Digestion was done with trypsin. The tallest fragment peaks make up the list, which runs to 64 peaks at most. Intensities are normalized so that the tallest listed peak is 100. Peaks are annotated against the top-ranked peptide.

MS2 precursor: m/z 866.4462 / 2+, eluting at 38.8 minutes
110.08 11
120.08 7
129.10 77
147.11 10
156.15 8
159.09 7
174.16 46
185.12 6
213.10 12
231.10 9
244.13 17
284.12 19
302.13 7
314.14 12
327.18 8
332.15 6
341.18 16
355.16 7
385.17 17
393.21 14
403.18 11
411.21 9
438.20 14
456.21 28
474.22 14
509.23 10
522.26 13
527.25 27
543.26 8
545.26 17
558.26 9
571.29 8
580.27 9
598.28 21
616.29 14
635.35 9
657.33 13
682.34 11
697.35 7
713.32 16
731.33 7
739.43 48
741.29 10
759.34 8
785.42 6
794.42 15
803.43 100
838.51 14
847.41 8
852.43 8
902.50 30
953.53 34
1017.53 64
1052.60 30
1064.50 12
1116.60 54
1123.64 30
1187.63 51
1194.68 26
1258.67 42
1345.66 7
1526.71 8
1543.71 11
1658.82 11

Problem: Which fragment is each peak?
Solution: 393.21 (y3 +M[Oxidation]VK), 522.26 (y4 +E), 803.43 (y7 +PAL), 902.50 (y8 +V), 1017.53 (y9 +D), 1116.60 (y10 +V), 1187.63 (y11 +A), 1258.67 (y12 +A), 302.13 (b3 +ATE), 403.18 (b4 +T), 474.22 (b5 +A), 545.26 (b6 +A), 616.29 (b7 +A), 129.10 (y1-H2O), 739.43 (y7-CH4SO), 785.42 (y7-H2O), 838.51 (y8-CH4SO), 953.53 (y9-CH4SO), 1052.60 (y10-CH4SO), 1123.64 (y11-CH4SO), 1194.68 (y12-CH4SO), 284.12 (b3-H2O), 385.17 (b4-H2O), 456.21 (b5-H2O), 527.25 (b6-H2O), 598.28 (b7-H2O), 697.35 (b8-H2O), 231.10 (int. TE), 332.15 (int. TET), 558.26 (int. PALEM[Oxidation]), 657.33 (int. PALEM[Oxidation]V)

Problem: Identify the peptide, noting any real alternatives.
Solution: ATETAAAVDVPALEM[Oxidation]VK
Chance of being right: 0.99

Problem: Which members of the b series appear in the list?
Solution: b3, b4, b5, b6 and b7.

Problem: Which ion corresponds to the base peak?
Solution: The ion observed at m/z 803.43 is y7. It represents the last 7 residues (PALEMVK), charge 1+.

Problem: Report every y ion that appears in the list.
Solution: y3, y4, y7, y8, y9, y10, y11 and y12.